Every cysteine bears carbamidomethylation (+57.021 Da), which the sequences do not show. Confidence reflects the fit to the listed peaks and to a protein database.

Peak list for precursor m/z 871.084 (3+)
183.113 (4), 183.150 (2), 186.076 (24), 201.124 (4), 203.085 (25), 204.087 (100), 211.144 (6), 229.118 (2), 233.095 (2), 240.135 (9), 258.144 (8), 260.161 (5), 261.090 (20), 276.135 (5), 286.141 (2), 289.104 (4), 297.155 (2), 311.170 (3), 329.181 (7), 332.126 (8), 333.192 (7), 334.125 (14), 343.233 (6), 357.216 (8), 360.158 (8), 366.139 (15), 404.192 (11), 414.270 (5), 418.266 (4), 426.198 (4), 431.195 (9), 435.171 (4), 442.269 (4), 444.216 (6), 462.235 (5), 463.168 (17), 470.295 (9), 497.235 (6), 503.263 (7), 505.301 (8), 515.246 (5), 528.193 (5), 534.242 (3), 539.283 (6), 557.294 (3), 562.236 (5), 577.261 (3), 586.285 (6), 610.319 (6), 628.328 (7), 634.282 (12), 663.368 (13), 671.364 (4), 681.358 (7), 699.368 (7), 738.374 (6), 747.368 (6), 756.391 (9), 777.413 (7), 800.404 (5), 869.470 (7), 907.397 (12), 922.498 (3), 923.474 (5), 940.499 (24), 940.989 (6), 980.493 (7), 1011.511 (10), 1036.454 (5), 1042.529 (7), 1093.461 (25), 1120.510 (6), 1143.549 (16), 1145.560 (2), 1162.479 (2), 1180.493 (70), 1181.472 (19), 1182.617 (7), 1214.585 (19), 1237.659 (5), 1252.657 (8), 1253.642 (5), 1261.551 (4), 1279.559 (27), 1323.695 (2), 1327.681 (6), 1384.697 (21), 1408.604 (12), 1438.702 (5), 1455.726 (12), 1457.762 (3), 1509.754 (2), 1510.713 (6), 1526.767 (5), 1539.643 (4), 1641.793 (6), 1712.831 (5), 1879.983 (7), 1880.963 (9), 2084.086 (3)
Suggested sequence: none found
Measured neutral mass: 2610.230 Da

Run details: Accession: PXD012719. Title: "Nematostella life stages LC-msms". Sample species: Nematostella vectensis. Protease used: trypsin. Fragmentation was carried out by HCD, with Q Exactive as the instrument.